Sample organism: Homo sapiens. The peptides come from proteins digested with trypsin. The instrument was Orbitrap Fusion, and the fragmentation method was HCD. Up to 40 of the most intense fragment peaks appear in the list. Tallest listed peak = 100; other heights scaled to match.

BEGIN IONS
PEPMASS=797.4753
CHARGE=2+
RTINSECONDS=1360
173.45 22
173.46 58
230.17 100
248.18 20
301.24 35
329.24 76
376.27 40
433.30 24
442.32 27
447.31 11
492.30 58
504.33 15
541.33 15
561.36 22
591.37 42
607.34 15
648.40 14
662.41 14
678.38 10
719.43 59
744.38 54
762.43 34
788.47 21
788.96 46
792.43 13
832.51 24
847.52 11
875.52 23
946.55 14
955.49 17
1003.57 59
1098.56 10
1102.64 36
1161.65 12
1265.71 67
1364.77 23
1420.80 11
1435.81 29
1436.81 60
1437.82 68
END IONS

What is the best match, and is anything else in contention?
[TMT6plex]-VYVGNLGTGAGK[TMT6plex]
Confidence in the match: 99%

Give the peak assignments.
y1 = 376.27 | y2 = 433.30 | y3 = 504.33 | y4 = 561.36 | y5 = 662.41 | y6 = 719.43 | y7 = 832.51 | y8 = 946.55 | y9 = 1003.57 | y10 = 1102.64 | y11 = 1265.71 | b1 = 329.24 | b2 = 492.30 | b3 = 591.37 | b4 = 648.40 | b5 = 762.43 | b6 = 875.52 | b10 = 1161.65 | a1 = 301.24 | a6 = 847.52 | parent-18(2+) = 788.47 | parent-17(2+) = 788.96 | whole tag = 230.17

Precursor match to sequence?
+4.3 ppm, based on a calculated m/z of 797.4719.